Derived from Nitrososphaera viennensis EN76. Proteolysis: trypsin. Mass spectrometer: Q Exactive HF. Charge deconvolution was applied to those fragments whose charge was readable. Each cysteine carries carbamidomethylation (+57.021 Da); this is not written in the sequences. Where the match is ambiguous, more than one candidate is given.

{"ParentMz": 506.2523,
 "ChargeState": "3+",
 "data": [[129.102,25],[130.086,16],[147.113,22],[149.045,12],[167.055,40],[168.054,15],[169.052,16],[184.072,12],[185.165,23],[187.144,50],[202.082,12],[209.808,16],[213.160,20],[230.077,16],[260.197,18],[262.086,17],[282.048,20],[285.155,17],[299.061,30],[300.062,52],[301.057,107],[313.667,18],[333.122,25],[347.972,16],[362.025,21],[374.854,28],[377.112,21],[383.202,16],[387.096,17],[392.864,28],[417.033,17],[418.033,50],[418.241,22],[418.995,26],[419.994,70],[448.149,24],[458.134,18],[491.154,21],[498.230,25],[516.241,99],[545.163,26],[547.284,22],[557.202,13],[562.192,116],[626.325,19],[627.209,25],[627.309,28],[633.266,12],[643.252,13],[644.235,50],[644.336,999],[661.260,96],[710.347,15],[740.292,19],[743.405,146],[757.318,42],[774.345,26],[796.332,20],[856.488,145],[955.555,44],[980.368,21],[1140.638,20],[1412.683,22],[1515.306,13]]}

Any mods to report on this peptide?
Yep: oxidation on M3.

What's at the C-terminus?
Lysine, written K.

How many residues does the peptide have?
Length: 13 residues.

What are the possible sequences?
NDM[Oxidation]NAVLVPERDK
ID confidence: 99%

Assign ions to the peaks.
129.10 → y1-H2O
130.09 → y1-NH3
147.11 → y1
185.17 → int VL-CO
202.08 → a2
213.16 → int VL
230.08 → b2
262.09 → int M[Oxidation]N
285.16 → int NAV
313.67 → y5-H2O²⁺
333.12 → int M[Oxidation]NA
377.11 → b3
383.20 → int PER
418.24 → y3
448.15 → int DM[Oxidation]NA
491.15 → b4
498.23 → int PERD
545.16 → b5-NH3
547.28 → y4
562.19 → b5
626.33 → y5-H2O
627.31 → y5-NH3
633.27 → a6
643.25 → b6-H2O
644.24 → b6-NH3
644.34 → y5
661.26 → b6
710.35 → b7-CH4SO
743.41 → y6
757.32 → b7-NH3
774.35 → b7
856.49 → y7
955.56 → y8
1140.64 → y10